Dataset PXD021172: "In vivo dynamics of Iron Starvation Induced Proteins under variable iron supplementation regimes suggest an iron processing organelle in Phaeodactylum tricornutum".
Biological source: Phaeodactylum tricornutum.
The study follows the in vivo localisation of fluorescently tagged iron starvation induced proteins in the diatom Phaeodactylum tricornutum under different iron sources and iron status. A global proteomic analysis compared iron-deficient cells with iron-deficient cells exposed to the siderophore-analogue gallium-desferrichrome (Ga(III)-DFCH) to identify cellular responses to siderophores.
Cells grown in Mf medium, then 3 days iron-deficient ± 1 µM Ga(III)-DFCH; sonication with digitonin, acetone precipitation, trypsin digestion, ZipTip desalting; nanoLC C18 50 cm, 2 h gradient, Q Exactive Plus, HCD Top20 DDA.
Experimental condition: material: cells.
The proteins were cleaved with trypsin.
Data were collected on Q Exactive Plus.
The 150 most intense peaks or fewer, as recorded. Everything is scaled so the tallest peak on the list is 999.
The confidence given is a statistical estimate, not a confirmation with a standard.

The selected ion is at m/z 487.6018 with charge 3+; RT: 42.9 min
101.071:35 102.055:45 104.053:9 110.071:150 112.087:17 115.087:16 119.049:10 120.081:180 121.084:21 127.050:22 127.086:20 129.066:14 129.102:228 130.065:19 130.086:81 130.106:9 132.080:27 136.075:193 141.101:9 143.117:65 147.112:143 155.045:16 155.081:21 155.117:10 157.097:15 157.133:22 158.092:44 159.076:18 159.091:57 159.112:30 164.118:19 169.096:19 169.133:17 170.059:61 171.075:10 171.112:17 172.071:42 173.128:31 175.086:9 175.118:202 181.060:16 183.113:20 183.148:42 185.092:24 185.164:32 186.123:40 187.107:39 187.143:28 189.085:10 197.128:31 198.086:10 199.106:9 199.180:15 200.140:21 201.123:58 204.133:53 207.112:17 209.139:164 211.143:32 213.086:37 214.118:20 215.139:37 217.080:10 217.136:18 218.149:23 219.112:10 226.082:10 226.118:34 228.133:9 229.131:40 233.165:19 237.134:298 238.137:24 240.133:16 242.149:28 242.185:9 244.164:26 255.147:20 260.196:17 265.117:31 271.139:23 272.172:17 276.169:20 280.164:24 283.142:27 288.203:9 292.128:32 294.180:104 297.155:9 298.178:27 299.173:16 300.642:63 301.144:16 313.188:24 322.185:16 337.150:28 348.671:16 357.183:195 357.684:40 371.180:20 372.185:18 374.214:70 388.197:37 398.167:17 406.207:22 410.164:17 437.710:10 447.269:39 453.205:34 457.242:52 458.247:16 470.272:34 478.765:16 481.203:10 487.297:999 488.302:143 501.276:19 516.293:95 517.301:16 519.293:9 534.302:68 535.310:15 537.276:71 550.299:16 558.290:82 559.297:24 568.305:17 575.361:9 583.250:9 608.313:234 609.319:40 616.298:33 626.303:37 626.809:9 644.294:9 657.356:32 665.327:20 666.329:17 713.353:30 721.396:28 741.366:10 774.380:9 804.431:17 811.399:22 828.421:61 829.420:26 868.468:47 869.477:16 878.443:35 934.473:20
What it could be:
  HVPLSVGNVTYFK - confident, 99%
PTMs: none; Chemical formula: C69H105N17O18; Calculated monoisotopic mass: 1459.7823 Da; Mass error: +0.8 ppm; Backbone bonds with an ion: 9 of 12; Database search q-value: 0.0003; Protein: ATP-grasp domain-containing protein (PHATRDRAFT_37283, B7G2N1); Position in protein: 623-635; Protein's organism: Phaeodactylum tricornutum; Order not shown by the fragments: H1-V2, P3-L4, G7-N8
Assignments:
147.11 y1
294.18 y2
457.24 y3
558.29 y4
657.36 y5
828.42 y7
237.13 b2
447.27 b4
534.30 b5
804.43 b8
129.10 y1-H2O
130.09 y1-NH3
276.17 y2-H2O
271.14 y4-NH3++
811.40 y7-NH3
516.29 b5-H2O
209.14 a2
280.16 PLS-H2O internal
298.18 PLS internal
372.19 GNVT internal
568.31 PLSVGN internal
110.07 imm H
120.08 imm F
136.08 imm Y
121.08 imm F 13C
130.11 y1-H2O 13C
238.14 b2 13C
458.25 y3 13C
517.30 b5-H2O 13C
535.31 b5 13C
559.30 y4 13C
829.42 y7 13C